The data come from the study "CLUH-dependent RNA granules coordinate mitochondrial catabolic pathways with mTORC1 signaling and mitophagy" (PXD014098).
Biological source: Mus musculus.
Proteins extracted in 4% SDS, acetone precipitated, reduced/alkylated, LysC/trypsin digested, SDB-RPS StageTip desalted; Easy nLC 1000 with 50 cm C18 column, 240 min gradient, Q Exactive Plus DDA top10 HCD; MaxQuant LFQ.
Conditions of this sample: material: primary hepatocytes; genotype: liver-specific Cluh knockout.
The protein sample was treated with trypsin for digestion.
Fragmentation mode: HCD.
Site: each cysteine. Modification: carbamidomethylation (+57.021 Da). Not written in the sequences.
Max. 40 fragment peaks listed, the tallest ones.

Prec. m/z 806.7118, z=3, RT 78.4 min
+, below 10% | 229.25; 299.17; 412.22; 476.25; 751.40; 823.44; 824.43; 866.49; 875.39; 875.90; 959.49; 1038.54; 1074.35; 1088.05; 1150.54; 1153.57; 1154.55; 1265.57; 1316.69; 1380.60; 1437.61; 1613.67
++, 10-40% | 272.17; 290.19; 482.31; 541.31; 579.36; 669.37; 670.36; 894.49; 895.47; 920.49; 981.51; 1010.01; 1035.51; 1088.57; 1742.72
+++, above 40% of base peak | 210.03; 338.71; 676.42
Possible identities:
1. IVRGDQPGASGDN(deam)DDDEPPPLPR	99%
Chemical formula: C100H156N30O40 | Theoretical neutral mass: 2417.1095 Da | Mass error: +1.7 ppm | Share of listed intensity explained: 72% | Bonds covered: 15 of 22 | Organism: Mus musculus | Neutral mass: 2417.114 Da | Order not shown by the fragments: I1-D5, P7-G8, P20-L21, P22-R23
Fragment ions: {"272.17": "y2", "482.31": "y4", "579.36": "y5", "290.19": "y5^2", "676.42": "y6", "338.71": "y6^2", "920.49": "y8", "1035.51": "y9", "1150.54": "y10", "1265.57": "y11", "1380.60": "y12", "1437.61": "y13", "875.39": "y17^2", "541.31": "b5", "669.37": "b6", "823.44": "b8", "412.22": "b8^2", "894.49": "b9", "981.51": "b10", "1038.54": "b11", "1153.57": "b12", "1613.67": "b16", "1742.72": "b17"}